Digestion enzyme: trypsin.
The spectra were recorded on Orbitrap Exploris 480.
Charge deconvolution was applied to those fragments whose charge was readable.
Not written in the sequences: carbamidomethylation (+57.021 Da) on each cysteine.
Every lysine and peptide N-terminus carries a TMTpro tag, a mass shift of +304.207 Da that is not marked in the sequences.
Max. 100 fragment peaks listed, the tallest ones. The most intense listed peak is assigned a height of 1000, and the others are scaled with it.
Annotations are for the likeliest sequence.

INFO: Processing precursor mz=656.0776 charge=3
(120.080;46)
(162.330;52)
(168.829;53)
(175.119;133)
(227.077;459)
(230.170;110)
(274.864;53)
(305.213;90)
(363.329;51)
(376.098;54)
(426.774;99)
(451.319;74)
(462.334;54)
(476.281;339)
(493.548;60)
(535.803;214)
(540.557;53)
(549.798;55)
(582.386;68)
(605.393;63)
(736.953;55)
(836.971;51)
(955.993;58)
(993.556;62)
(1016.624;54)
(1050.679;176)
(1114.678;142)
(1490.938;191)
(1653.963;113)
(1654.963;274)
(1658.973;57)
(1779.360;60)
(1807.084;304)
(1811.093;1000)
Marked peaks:
mz,ion
175.119,y1 +R
476.281,y4 +SIT
1114.678,y10
426.774,b2++ +KD
1050.679,b4 +VV
582.386,b5++ +I
1490.938,b8 +VLD
305.213,intact tag
Potential peptides:
* KDVVIVLDSITR (confidence 0.90)
PTMs: only the fixed ones
Molecular formula: C76[13C]14H158N18[15N]4O25
Error: -0.5 ppm
Explained intensity: 26%
Precursor neutral mass: 1965.211 Da
Order taken from the database: K1-D2, V6-D8, S9-T11